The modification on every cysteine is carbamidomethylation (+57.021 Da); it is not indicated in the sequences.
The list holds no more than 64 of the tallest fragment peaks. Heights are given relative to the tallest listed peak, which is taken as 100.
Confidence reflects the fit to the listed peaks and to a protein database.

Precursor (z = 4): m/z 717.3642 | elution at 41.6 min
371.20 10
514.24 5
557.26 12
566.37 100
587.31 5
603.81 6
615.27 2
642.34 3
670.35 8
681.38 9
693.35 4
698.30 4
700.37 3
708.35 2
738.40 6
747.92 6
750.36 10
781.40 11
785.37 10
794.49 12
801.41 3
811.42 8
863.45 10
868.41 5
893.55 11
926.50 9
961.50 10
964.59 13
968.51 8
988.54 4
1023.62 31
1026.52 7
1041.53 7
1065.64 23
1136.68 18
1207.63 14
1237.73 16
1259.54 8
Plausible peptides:
* VAAEADLDTEEDLEQTATAVLDPPKPK (99%)
Chemical formula: C123H200N30O48
Matched intensity: 62%
Bonds covered: 14 of 26
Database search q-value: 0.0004
Fragment ions: b4 371.20 | b6 557.26 | y5 566.37 | b7 670.35 | y14++ 747.92 | b8 785.37 | y7 794.49 | b9-H2O 868.41 | y8 893.55 | y17++ 926.50 | y9 964.59 | y19++ 1041.53 | y10 1065.64 | y11 1136.68 | y12 1237.73 | b12 1259.54

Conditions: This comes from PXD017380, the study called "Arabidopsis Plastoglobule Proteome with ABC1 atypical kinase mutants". organism=Arabidopsis thaliana. The proteins had been digested by trypsin. Acquisition was done on Q Exactive.